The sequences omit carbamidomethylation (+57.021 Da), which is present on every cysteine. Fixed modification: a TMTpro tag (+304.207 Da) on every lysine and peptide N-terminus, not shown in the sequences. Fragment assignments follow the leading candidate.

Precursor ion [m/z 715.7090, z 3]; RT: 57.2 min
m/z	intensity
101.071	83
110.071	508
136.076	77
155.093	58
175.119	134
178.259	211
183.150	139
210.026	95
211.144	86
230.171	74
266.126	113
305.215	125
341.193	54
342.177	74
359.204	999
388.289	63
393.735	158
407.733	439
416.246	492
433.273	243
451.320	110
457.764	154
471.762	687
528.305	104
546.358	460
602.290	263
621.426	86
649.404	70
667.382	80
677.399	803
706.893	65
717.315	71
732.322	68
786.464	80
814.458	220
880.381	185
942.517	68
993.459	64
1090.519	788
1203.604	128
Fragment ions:
175.119	y1 +R
359.204	y3 +PS
602.290	y5 +QD
717.315	y6 +D
880.381	y7 +Y
993.459	y8 +I
1090.519	y9 +P
1203.604	y10 +L
433.273	b1 +Q
546.358	b2 +L
677.399	b3 +M
814.458	b4 +H
407.733	b4++
942.517	b5 +Q
471.762	b5++
528.305	b6++ +L
341.193	y3-H2O
342.177	y3-NH3
649.404	a3
786.464	a4
183.150	internal LP-CO
211.144	internal LP
266.126	internal HQ
732.322	internal PIYDQD
101.071	imm Q
110.071	imm H
136.076	imm Y
305.215	tag ion
Interpretation: QLMHQLPIYDQDPSR
Assignment confidence: near certain, 99%
Mods: only the fixed ones; Elemental formula: C88[13C]7H150N24[15N]2O28S; Calculated mass: 2144.1009 Da; Precursor error: +2.0 ppm; Explained intensity: 81%; Backbone bonds with an ion: 12 of 14; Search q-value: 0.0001; Source protein: LIM and cysteine-rich domains protein 1 (Lmcd1, Q8VEE1); Location: 156-170; Taxon: Mus musculus; Observed mass: 2144.105 Da; Order not shown by the fragments: Q11-D12, P13-S14

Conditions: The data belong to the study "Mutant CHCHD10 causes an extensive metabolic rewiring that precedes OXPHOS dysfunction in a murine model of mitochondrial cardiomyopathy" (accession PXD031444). Taxonomy: Mus musculus. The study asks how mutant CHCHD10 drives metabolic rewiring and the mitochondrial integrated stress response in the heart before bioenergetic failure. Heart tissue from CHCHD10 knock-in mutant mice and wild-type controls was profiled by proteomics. Conditions of this sample: material: heart. Digestion: trypsin. Instrument and fragmentation method: Orbitrap Fusion Lumos, HCD.